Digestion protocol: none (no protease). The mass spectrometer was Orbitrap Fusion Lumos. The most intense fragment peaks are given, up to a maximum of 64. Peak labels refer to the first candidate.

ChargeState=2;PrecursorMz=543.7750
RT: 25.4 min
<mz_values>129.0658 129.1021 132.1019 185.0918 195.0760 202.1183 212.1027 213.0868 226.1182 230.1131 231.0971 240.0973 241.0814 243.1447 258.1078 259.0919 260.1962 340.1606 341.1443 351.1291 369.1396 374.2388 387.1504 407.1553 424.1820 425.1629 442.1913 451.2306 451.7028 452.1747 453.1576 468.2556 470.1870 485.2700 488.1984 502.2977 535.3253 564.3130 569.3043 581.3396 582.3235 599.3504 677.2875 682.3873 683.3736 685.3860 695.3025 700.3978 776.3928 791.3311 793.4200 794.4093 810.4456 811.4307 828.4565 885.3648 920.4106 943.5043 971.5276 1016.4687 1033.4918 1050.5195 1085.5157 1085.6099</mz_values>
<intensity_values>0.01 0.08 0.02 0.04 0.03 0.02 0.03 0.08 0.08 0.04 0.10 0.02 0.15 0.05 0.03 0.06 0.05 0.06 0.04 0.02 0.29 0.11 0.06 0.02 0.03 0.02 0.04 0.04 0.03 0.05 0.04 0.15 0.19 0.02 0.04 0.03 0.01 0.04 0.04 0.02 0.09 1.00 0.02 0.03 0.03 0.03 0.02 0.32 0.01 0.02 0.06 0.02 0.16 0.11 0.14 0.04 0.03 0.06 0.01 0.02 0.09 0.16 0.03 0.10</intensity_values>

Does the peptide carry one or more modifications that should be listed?
No modifications to list.

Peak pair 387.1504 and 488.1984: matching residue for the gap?
Delta = 101.0480; match: threonine (T) (residue mass 101.0477).

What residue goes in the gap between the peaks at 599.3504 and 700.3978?
The difference is 101.0474, which corresponds to threonine (T), residue mass 101.0477.

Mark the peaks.
y1 = 132.1019 | QT-CO internal = 202.1183 | QT-H2O internal = 212.1027 | PQ internal = 226.1182 | QT internal = 230.1131 | a2 = 231.0971 | EQ-H2O internal = 240.0973 | b2-H2O = 241.0814 | NK internal = 243.1447 | EQ internal = 258.1078 | b2 = 259.0919 | y2 = 260.1962 | PQN internal = 340.1606 | b3-H2O = 369.1396 | y3 = 374.2388 | b3 = 387.1504 | PQNK internal = 468.2556 | b4-H2O = 470.1870 | y4-NH3 = 485.2700 | b4 = 488.1984 | y4 = 502.2977 | y5-NH3 = 582.3235 | y5 = 599.3504 | y6-H2O = 682.3873 | y6-NH3 = 683.3736 | b6-H2O = 695.3025 | y6 = 700.3978 | y7-H2O = 810.4456 | y7-NH3 = 811.4307 | y7 = 828.4565

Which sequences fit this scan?
EEQTPQNKI
Probability correct: 0.99
Close rivals: n/a

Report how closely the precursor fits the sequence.
Calculated m/z 543.7749 implies an error of +0.1 ppm.

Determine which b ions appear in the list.
b2, b3 and b4.